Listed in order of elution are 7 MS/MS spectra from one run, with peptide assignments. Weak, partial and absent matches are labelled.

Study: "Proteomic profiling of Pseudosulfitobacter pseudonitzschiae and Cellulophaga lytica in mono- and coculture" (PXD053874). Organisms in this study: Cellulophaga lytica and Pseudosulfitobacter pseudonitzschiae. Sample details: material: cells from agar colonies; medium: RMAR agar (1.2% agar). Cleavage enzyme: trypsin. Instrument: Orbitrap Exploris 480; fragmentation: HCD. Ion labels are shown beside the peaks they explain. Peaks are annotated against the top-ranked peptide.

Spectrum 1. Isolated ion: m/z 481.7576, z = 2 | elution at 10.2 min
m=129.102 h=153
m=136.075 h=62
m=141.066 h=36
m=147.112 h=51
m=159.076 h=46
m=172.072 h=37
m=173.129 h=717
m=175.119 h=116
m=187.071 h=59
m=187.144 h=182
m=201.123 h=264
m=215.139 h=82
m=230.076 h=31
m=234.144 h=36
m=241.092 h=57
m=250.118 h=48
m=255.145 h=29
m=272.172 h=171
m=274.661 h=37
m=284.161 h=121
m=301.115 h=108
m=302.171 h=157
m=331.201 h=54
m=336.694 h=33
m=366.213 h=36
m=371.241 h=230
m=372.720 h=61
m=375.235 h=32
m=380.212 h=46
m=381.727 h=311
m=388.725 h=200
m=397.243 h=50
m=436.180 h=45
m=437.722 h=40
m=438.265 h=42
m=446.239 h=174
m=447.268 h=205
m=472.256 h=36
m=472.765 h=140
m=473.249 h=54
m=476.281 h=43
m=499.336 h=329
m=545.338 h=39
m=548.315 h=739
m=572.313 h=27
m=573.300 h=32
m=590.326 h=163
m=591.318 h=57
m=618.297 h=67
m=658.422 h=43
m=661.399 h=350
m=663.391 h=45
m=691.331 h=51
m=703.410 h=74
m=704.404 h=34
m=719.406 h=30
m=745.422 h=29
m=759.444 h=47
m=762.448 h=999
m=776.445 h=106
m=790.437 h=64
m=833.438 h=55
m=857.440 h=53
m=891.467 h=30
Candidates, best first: unassigned
Precursor neutral mass: 961.501 Da
A peptide near this m/z would explain some peaks: SITITGSKR [z=2] - y1 175.119, b2 201.123, b3 302.171, y4 447.268, y5 548.315, y6 661.399, y7 762.448

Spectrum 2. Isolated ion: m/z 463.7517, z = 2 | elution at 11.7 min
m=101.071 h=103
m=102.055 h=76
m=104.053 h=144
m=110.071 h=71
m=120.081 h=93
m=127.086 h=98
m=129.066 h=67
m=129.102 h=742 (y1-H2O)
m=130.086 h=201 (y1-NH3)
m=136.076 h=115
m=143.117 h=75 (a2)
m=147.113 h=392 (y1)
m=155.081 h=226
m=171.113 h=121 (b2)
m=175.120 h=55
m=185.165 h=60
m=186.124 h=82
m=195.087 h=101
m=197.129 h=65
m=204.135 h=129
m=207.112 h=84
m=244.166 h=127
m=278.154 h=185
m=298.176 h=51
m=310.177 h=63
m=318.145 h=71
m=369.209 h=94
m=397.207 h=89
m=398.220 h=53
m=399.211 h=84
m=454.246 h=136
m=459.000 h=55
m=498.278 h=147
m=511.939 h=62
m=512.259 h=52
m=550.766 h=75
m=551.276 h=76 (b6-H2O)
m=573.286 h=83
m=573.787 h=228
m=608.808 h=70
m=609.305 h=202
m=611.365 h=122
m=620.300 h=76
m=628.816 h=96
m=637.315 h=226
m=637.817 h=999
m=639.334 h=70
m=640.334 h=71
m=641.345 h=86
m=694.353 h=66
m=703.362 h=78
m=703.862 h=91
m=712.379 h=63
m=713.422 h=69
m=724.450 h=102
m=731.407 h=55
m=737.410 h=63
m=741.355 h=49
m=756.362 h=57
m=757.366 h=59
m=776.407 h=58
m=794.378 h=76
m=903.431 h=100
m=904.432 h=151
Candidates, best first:
#1 IGDPVSPNK (30%)
Precursor neutral mass: 925.489 Da

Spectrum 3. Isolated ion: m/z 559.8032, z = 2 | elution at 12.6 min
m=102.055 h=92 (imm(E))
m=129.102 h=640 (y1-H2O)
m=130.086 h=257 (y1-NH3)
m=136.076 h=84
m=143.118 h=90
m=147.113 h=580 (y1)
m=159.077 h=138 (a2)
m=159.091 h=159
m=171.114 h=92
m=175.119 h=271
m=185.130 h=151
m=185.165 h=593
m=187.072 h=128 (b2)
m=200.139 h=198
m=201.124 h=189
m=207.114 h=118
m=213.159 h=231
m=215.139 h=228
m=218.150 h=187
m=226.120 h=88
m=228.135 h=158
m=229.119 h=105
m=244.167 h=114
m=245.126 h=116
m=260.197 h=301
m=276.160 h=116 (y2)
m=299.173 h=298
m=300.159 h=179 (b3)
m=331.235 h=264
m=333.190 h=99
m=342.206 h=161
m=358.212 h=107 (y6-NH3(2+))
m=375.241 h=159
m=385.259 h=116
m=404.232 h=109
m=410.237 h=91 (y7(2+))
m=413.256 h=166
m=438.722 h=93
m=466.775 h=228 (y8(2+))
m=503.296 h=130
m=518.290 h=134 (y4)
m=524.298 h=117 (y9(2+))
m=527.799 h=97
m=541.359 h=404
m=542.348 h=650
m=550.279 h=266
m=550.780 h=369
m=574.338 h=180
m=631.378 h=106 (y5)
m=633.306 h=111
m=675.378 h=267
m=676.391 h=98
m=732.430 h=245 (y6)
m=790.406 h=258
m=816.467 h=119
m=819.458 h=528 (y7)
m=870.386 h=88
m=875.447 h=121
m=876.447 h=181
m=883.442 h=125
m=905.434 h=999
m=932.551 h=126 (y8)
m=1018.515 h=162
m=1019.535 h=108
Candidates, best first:
#1 ADLSTLNKEK (90%)
Mods: none
Error: -5.4 ppm
Explained intensity: 28%
Backbone bonds with an ion: 8 of 9
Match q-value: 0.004
Species: Cellulophaga lytica
Precursor neutral mass: 1117.592 Da
Residues the ladder does not order: N7-K8
Likely also present: VLDDTAVQTR [z=2] - y1 175.119, b2 213.159, y4 503.296, y5 574.338, y6 675.378, y7 790.406, y8 905.434, y9 1018.515

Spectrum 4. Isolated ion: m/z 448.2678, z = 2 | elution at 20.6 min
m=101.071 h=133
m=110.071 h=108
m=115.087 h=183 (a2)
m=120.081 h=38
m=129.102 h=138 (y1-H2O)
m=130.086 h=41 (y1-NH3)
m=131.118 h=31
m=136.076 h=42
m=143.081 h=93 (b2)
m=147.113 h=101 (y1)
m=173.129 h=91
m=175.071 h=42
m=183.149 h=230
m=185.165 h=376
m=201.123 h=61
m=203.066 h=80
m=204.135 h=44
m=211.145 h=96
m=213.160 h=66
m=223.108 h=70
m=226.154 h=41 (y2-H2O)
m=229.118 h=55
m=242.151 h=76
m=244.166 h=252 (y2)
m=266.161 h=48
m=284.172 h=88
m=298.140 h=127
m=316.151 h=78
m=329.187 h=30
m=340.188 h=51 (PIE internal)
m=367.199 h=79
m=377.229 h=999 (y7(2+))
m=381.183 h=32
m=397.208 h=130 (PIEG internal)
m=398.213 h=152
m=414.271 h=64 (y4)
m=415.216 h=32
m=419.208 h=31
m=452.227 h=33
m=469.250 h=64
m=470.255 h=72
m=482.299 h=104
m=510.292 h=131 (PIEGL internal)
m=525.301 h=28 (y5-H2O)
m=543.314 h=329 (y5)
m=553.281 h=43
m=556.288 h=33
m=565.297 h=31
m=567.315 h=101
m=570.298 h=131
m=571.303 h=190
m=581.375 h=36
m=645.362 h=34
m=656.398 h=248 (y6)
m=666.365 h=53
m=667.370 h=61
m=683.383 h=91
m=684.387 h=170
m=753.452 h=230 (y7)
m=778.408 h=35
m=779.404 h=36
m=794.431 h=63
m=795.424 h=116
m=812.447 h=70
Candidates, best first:
#1 AAPIEGLPK (98%)
Mods: none
Error: +4.0 ppm
Explained intensity: 44%
Backbone bonds with an ion: 6 of 8
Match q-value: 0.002
Species: Cellulophaga lytica
Precursor neutral mass: 894.521 Da
Residues the ladder does not order: G6-L7

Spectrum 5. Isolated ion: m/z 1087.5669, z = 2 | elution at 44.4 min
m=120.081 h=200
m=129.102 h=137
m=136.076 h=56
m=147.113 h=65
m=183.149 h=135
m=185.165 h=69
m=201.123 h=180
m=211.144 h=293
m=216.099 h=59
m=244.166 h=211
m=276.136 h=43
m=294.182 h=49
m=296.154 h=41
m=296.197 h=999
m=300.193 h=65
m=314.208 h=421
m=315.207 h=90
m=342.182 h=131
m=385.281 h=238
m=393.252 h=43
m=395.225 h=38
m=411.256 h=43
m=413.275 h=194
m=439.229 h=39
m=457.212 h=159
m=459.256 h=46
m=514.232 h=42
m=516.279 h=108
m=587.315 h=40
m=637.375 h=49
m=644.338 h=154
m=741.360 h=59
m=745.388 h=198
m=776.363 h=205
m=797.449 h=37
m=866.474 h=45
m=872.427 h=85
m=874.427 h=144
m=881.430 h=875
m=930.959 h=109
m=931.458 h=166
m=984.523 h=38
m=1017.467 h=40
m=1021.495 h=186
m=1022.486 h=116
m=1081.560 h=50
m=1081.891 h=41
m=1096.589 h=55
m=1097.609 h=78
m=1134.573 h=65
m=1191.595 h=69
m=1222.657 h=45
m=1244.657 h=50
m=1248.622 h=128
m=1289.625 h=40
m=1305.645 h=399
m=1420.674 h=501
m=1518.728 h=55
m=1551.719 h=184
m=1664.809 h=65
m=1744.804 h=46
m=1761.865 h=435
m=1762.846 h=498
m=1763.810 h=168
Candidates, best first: no peptide assigned
Precursor neutral mass: 2173.119 Da

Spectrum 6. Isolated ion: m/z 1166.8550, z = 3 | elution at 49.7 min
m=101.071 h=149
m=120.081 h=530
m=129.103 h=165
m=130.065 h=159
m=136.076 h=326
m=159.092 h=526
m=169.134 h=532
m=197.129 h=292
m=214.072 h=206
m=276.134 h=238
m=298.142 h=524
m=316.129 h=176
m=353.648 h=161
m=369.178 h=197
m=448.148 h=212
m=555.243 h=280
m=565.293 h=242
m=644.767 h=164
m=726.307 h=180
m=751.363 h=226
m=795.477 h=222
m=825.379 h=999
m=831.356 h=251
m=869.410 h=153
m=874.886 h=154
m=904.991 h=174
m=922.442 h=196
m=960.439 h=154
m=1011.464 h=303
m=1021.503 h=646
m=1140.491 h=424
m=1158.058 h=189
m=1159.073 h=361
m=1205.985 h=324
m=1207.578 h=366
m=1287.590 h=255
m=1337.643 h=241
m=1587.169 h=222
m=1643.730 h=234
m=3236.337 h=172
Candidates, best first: unknown
Precursor neutral mass: 3497.543 Da

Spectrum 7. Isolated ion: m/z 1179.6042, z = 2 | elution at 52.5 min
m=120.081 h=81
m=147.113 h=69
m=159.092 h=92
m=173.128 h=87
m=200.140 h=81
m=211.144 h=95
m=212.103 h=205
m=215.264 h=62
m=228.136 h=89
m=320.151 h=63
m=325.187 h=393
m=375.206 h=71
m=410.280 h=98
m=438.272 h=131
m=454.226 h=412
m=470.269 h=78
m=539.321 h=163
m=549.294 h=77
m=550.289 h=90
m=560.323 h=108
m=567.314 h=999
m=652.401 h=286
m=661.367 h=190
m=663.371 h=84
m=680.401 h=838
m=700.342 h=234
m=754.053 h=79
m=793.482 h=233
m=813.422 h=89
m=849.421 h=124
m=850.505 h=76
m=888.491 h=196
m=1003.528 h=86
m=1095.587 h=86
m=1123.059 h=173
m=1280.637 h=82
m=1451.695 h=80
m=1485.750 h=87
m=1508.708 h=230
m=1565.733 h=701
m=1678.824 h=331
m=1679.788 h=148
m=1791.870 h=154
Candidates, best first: unknown
Precursor neutral mass: 2357.194 Da